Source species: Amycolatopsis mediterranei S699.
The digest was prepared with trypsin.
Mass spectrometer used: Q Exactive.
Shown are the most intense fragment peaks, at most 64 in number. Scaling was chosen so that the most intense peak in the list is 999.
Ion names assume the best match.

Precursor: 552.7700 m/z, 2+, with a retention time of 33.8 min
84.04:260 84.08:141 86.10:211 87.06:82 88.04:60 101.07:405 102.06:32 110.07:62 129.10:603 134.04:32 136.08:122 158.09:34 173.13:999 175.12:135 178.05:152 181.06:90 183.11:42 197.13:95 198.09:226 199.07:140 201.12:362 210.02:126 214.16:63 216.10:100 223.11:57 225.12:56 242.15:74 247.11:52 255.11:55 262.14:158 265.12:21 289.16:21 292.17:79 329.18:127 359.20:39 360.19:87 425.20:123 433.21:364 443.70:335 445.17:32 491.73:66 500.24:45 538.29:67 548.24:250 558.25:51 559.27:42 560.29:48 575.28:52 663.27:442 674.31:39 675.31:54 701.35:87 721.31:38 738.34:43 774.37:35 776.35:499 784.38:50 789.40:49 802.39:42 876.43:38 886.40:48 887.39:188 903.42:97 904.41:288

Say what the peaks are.
84.04 imm(Q-NH3) | 86.10 imm(L/I) | 87.06 imm(N) | 88.04 imm(D) | 101.07 imm(Q) | 158.09 y1-NH3 | 173.13 a2 | 175.12 y1 | 183.11 b2-H2O | 201.12 b2 | 214.16 LQ-CO internal | 242.15 LQ internal | 289.16 y2 | 329.18 b3 | 433.21 y4 | 443.70 y8-H2O²⁺ | 500.24 y9-H2O²⁺ | 548.24 y5 | 663.27 y6 | 776.35 y7 | 886.40 y8-H2O | 887.39 y8-NH3 | 904.41 y8

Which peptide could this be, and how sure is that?
SLQLDDGSNR
Confidence: confident

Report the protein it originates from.
FHA domain-containing protein (RAM_00285, A0A9R0NQ35), residues 320 to 329.

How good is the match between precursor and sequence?
m/z calculated: 552.7676. Resulting error: +4.3 ppm.